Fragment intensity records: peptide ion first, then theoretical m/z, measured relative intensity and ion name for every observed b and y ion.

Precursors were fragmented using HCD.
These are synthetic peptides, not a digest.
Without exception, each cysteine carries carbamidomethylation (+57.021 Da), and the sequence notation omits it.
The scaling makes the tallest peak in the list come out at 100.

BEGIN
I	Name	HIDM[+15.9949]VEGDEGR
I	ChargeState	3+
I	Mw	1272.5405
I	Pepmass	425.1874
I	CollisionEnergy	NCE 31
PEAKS
175.12,30.76% y1
232.14,31.74% y2
251.15,17.85% b2
257.11,13.15% b4++
361.18,74.27% y3
366.18,63.33% b3
476.21,10.02% y4
513.21,75.78% b4
533.23,100.00% y5
612.28,19.12% b5
662.27,32.35% y6
END

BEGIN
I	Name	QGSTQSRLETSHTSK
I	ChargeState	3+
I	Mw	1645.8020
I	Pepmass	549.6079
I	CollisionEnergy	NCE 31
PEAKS
147.11,42.48% y1
234.14,15.31% y2
335.19,15.95% y3
472.25,12.94% y4
494.25,8.62% b9++
529.78,11.47% y9++
559.28,13.64% y5
573.30,100.00% y10++
637.33,83.74% y11++
660.33,18.37% y6
687.85,43.43% y12++
731.37,48.17% y13++
750.86,19.43% b14++
759.88,57.67% y14++
END

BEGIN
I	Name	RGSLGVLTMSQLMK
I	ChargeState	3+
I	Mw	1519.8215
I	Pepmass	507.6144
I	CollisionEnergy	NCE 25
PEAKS
147.11,12.74% y1
278.15,5.55% y2
285.67,3.32% b6++
342.21,5.03% b7++
369.19,2.84% y6++
391.24,3.00% y3
392.74,19.53% b8++
414.25,4.03% b4
419.71,8.54% y7++
471.27,32.76% b5
476.25,4.16% y8++
501.77,1.88% b10++
519.30,5.51% y4
570.34,100.00% b6
606.33,37.72% y5
622.34,2.85% b12++
683.42,34.03% b7
737.37,40.60% y6
784.47,10.01% b8
838.42,63.96% y7
951.50,12.28% y8
1130.60,2.94% b11
END

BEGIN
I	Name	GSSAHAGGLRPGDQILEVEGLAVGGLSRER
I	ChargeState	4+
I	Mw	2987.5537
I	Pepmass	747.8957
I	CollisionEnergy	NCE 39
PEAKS
175.12,100.00% y1
387.71,10.40% y7++
440.19,20.50% b5
557.82,28.37% y11++
622.34,11.25% y12++
646.31,19.25% b14++
671.88,21.14% y13++
702.85,14.09% b15++
717.40,9.44% y6
736.40,20.36% y14++
759.39,21.50% b16++
774.42,15.50% y7
792.94,20.65% y15++
807.78,11.35% y23+++
823.92,18.57% b17++
826.79,46.22% y24+++
850.46,84.42% y25+++
873.49,21.06% y8
894.45,13.83% b10
896.15,24.33% y26+++
913.51,27.37% y17++
944.53,13.54% y9
999.53,9.31% y19++
1048.06,18.47% y20++
1114.63,11.47% y11
1136.59,10.40% b24++
END

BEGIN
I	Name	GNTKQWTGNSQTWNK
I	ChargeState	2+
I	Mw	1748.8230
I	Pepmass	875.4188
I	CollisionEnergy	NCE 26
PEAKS
147.11,8.30% y1
172.07,4.18% b2
261.16,46.34% y2
273.12,19.41% b3
401.21,14.50% b4
447.24,31.37% y3
529.27,56.79% b5
548.28,26.59% y4
715.35,27.39% b6
739.36,26.66% y12++
763.37,16.61% y6
789.89,21.80% y13++
816.40,18.20% b7
877.42,7.80% y7
934.44,63.18% y8
1035.49,81.40% y9
1202.55,7.04% b11
1221.56,100.00% y10
1349.62,45.14% y11
END

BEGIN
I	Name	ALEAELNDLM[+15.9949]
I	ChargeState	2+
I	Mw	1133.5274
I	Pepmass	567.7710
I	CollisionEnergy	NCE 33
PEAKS
166.05,100.00% y1
185.13,39.11% b2
279.14,23.13% y2
314.17,24.05% b3
385.21,10.04% b4
394.16,4.52% y3
508.21,8.80% y4
514.25,12.79% b5
621.29,6.54% y5
627.33,5.29% b6
821.37,1.52% y7
856.40,6.27% b8
END

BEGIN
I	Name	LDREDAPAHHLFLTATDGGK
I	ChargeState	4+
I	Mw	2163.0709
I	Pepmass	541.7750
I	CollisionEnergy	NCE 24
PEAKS
131.08,4.33% y3++
147.11,12.82% y1
239.12,4.97% y5++
261.16,15.64% y3
274.64,10.35% y6++
325.16,14.89% y7++
376.18,12.28% y4
381.70,8.17% y8++
419.21,5.32% b11+++
468.23,28.34% b12+++
477.23,46.17% y5
488.92,18.66% y14+++
505.93,26.27% b13+++
512.60,18.12% y15+++
514.26,17.07% b4
539.61,13.68% b14+++
548.27,60.94% y6
571.77,27.66% b10++
628.31,59.57% b11++
629.29,34.81% b5
649.32,76.90% y7
684.34,18.18% y19+++
700.33,21.34% b6
701.85,100.00% b12++
732.88,27.86% y14++
758.39,41.26% b13++
762.40,21.33% y8
END

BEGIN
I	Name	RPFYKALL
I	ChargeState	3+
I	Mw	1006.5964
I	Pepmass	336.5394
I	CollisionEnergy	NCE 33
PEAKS
127.58,3.23% b2++
132.10,61.82% y1
201.12,3.91% b3++
245.19,7.07% y2
254.16,100.00% b2
382.22,24.37% b6++
401.23,37.18% b3
444.32,15.12% y4
564.29,38.23% b4
692.39,40.77% b5
763.42,10.14% b6
END

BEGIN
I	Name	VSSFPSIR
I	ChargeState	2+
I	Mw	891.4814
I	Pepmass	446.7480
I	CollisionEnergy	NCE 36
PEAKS
175.12,23.65% y1
187.11,15.88% b2
236.65,16.21% y4++
274.14,0.98% b3
288.20,4.35% y2
310.18,1.50% y5++
375.24,10.28% y3
472.29,100.00% y4
619.36,18.29% y5
706.39,63.09% y6
793.42,64.94% y7
END

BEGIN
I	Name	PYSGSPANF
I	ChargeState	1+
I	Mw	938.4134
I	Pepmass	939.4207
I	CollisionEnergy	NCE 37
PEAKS
166.09,16.11% y1
261.12,100.00% b2
280.13,91.46% y2
348.16,68.31% b3
351.17,17.46% y3
405.18,24.89% b4
448.22,91.75% y4
492.21,37.43% b5
535.25,9.25% y5
589.26,10.02% b6
660.30,7.82% b7
END

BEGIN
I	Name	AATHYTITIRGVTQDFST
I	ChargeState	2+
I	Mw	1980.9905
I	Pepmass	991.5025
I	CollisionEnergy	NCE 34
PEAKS
120.07,10.50% y1
143.08,11.91% b2
207.10,9.63% y2
381.19,87.74% b4
544.25,50.93% b5
593.32,7.92% b11++
642.86,8.23% b12++
645.30,19.45% b6
757.41,7.90% b14++
801.41,7.18% y14++
814.92,37.55% b15++
931.97,7.37% b17++
1010.49,18.52% y9
1123.57,26.78% y10
1224.62,55.76% y11
1337.71,52.10% y12
1438.75,100.00% y13
1601.82,82.18% y14
1628.84,12.38% b15
END

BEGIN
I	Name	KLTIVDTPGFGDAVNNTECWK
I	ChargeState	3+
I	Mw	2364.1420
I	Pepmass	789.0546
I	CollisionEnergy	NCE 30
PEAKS
147.11,21.59% y1
242.19,5.45% b2
333.19,19.58% y2
343.23,8.12% b3
456.32,18.38% b4
493.22,34.18% y3
555.39,18.69% b5
622.27,20.15% y4
622.83,15.81% b12++
658.35,7.67% b13++
670.41,16.09% b6
723.31,22.62% y5
771.46,38.94% b7
797.85,18.95% y14++
837.36,32.28% y6
925.54,38.18% b9
951.40,100.00% y7
1050.47,27.32% y8
1121.50,10.42% y9
1236.53,9.50% y10
1244.65,15.60% b12
1293.55,12.88% y11
1315.69,22.62% b13
END